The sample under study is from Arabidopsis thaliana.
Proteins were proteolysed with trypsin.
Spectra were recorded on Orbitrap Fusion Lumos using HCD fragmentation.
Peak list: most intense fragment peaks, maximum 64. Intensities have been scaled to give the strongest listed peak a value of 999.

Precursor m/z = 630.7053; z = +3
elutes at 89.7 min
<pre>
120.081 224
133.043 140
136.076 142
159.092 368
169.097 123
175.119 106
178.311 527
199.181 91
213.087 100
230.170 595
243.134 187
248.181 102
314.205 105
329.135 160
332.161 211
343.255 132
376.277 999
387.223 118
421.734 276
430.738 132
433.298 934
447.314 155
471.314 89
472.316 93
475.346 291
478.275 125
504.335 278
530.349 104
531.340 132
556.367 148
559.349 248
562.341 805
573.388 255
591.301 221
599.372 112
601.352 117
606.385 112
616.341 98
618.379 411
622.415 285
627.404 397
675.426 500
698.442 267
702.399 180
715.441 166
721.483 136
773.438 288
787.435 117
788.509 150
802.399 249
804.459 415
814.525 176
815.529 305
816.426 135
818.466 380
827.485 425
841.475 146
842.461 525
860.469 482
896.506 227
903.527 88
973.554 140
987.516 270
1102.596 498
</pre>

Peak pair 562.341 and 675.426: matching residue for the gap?
The spacing comes out at 113.085. That corresponds to leucine or isoleucine (L/I), residue mass 113.084.

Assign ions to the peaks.
| m/z | ion |
|---|---|
| 376.277 | y1 |
| 433.298 | y2 |
| 562.341 | y3 |
| 675.426 | y4 |
| 788.509 | y5 |
| 343.255 | b1 |
| 531.340 | b3 |
| 702.399 | b6 |
| 773.438 | b7 |
| 860.469 | b8 |
| 973.554 | b9 |
| 1102.596 | b10 |
| 842.461 | b8-H2O |
| 230.170 | tag ion |

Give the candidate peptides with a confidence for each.
- (tmt)-ISTGGGASLELLEGK(tmt) - 0.99

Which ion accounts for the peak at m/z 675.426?
The peak at m/z 675.426 belongs to y4, i.e. the last 4 residues (LEGK), charge 1+.

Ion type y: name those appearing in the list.
y1, y2, y3, y4 and y5.

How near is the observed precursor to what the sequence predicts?
By calculation the m/z is 630.7031, which means an error of +3.5 ppm.